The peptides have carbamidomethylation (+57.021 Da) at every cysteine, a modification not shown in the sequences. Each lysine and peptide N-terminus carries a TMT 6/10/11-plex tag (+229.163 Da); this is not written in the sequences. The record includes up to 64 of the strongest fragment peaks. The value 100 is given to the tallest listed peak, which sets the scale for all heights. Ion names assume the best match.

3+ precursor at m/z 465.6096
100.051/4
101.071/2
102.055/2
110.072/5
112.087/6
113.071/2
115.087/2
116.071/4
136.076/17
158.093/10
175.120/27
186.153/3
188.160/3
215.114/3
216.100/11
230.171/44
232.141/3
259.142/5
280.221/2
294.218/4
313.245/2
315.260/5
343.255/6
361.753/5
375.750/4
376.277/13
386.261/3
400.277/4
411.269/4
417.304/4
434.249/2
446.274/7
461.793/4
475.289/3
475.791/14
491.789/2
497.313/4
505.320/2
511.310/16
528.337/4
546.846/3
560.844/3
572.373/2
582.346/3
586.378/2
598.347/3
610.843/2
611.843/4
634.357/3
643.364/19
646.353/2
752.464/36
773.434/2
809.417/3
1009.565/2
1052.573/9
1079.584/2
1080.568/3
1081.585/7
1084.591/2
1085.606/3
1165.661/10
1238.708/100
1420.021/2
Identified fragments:
101.071	Imm-Q
112.087	Imm-R-NH3
136.076	Imm-Y
158.093	y1-NH3
175.120	y1
215.114	y2-NH3
230.171	intact tag
232.141	y2
315.260	a1
343.255	b1
400.277	b2
434.249	y5++
511.310	b3-NH3
528.337	b3
572.373	y3-NH3
582.346	b6++
643.364	b4
752.464	y4
1052.573	y7
First choice: IGQDYKGR, near certain
Chemical formula: C56[13C]8H105N15[15N]2O17 | Precursor mass error: -1.0 ppm | Matched intensity: 44% | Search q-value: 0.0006 | From protein: Versican core protein (VCAN, P13611) | Residues: 93-100 | Protein's organism: Homo sapiens | Measured neutral mass: 1393.807 Da | Residues whose order the peaks leave open: Y5-K6

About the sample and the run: The sample material stems from Homo sapiens. The protease used was trypsin. Data were collected on Q Exactive HF-X. Fragment m/z values are singly charged equivalents where a charge could be assigned, and as recorded otherwise.